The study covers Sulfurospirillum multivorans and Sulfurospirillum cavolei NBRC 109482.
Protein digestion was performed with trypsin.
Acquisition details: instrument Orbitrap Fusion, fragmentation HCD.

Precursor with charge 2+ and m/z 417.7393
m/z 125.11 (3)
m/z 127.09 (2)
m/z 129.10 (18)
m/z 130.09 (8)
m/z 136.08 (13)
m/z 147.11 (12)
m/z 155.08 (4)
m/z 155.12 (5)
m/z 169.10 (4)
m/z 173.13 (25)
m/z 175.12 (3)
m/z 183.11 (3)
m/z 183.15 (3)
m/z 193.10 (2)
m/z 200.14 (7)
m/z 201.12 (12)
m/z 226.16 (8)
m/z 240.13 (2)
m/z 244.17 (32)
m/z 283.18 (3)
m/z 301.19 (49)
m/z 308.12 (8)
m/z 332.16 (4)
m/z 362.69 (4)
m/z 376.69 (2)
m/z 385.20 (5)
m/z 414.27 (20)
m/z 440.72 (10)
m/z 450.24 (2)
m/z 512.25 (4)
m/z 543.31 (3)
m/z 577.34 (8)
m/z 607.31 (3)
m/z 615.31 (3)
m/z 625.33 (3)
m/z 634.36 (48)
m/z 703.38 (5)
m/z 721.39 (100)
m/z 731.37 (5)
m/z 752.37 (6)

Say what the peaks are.
147.11,y1 +K
244.17,y2 +P
301.19,y3 +G
414.27,y4 +L
577.34,y5 +Y
634.36,y6 +G
721.39,y7 +S
201.12,b2 +LS
129.10,y1-H2O
130.09,y1-NH3
226.16,y2-H2O
283.18,y3-H2O
703.38,y7-H2O
183.11,b2-H2O
240.13,b3-H2O
173.13,a2
127.09,int GP-CO
155.08,int GP
308.12,int SGY
136.08,imm Y

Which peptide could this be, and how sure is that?
LSGYLGPK 99%

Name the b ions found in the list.
b2.

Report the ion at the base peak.
The peak at m/z 721.39 comes from y7, that is, the last 7 residues (SGYLGPK), charge 1+.